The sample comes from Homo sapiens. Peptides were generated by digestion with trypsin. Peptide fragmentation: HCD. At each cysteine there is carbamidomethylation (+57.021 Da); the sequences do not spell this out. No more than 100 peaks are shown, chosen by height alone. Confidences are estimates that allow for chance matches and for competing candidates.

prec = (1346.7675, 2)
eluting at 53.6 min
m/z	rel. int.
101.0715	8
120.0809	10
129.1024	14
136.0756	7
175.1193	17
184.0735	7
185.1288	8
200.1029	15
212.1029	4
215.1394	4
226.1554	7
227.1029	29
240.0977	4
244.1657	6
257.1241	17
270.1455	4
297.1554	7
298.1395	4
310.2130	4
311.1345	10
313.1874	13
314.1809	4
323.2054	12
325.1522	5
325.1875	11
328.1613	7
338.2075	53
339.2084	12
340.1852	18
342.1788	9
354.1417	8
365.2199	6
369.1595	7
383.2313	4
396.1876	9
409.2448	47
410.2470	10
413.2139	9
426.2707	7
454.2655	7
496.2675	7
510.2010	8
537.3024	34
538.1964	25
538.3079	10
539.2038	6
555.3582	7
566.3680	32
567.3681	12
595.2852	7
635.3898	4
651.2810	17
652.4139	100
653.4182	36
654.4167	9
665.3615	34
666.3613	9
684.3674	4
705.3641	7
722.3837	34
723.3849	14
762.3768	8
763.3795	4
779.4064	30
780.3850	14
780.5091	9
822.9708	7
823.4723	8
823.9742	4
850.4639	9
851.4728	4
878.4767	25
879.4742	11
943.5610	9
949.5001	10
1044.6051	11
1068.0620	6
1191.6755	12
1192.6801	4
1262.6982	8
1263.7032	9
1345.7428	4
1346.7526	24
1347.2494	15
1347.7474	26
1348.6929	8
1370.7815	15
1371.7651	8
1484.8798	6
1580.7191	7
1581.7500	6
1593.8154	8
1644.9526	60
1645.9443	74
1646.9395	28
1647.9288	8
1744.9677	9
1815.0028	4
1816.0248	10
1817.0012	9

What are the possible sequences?
[Gln->pyro-Glu]-QLLAQQGGVAVPATLAFTYKPPGLLR, confident

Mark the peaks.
[(101.07, "imm(Q)"), (120.08, "imm(F)"), (136.08, "imm(Y)"), (175.12, "y1"), (185.13, "internal LA"), (200.10, "internal AQ"), (215.14, "internal TL"), (226.16, "internal KP"), (257.12, "internal QQ"), (270.15, "internal PAT"), (310.21, "a3"), (313.19, "internal LAQ"), (323.21, "internal KPP"), (328.16, "internal AQQ"), (338.21, "b3"), (339.21, "b3 isotope"), (342.18, "internal QGGV"), (365.22, "internal PPGL"), (383.23, "internal PATL"), (409.24, "b4"), (410.25, "b4 isotope"), (426.27, "internal LLAQ"), (454.27, "internal PATLA"), (537.30, "b5"), (538.31, "b5 isotope"), (555.36, "y5"), (635.39, "y6-NH3"), (652.41, "y6"), (653.42, "y6 isotope"), (654.42, "y6 2nd isotope"), (665.36, "b6"), (666.36, "b6 isotope"), (705.36, "b7-NH3"), (722.38, "b7"), (723.38, "b7 isotope"), (762.38, "b8-NH3"), (763.38, "b8-NH3 isotope"), (779.41, "b8"), (780.51, "y7"), (822.97, "y15++"), (823.47, "y15++ isotope"), (823.97, "y15++ 2nd isotope"), (878.48, "b9"), (879.47, "b9 isotope"), (943.56, "y8"), (949.50, "b10"), (1044.61, "y9"), (1191.68, "y10"), (1192.68, "y10 isotope"), (1644.95, "y15"), (1645.94, "y15 isotope"), (1646.94, "y15 2nd isotope"), (1647.93, "y15 3rd isotope")]